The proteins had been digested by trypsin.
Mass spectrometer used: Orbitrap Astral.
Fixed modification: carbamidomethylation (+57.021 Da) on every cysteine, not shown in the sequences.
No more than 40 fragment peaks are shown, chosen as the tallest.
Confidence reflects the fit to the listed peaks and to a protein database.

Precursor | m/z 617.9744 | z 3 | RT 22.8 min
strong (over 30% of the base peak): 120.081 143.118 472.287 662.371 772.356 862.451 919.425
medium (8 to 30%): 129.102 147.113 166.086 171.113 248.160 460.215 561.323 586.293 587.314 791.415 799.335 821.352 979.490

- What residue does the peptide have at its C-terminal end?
  It is lysine (K).

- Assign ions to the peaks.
  y1 +K: 147.113
y2 +T: 248.160
y5 +AEL: 561.323
y6 +T: 662.371
y7 +E: 791.415
y8 +A: 862.451
b5: 586.293
b7 +AD: 772.356
b8 +F: 919.425
b8^2+: 460.215
y1-18: 129.102
imm(F): 120.081

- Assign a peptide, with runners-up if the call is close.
  SRVQDADFAAETAELTK
Assignment confidence: confident, 99%

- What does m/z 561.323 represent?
  Ion: y5. m/z: 561.323. Corresponds to the last 5 residues (AELTK), charge 1+.

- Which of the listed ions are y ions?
  y1, y2, y5, y6, y7 and y8.